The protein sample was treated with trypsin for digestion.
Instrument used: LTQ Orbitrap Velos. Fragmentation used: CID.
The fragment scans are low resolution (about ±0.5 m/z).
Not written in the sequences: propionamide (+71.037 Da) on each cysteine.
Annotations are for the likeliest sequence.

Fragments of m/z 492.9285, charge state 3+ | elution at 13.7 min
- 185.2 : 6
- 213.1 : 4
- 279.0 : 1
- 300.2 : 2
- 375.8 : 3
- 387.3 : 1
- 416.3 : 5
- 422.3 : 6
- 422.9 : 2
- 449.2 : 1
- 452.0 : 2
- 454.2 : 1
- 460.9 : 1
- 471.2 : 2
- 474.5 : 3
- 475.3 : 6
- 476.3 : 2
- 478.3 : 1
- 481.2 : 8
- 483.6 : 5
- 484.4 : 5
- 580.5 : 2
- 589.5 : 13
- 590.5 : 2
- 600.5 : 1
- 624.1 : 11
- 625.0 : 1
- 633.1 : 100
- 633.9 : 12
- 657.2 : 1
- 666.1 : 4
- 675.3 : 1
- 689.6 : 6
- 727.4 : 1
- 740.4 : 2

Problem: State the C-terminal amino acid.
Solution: Lysine, written K.

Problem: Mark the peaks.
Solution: y7^2 at 375.8 | y11^2 at 589.5 | y12^2 +S at 633.1 | y12^3 at 422.3 | y13^2 +I at 689.6 | b2 +VI at 213.1 | b5 +SPS at 484.4 | b13^2 at 666.1 | y12-H2O^2 at 624.1 | a2 at 185.2

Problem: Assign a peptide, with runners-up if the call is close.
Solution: VISPSKDGATMKDK, probability 99%

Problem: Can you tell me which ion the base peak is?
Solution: The peak at m/z 633.1 is y12^2: the last 12 residues (SPSKDGATMKDK), charge 2+.

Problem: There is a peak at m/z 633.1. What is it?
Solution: m/z 633.1 corresponds to y12^2, i.e. the last 12 residues (SPSKDGATMKDK), charge 2+.

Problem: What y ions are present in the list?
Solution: y7, y11, y12 and y13.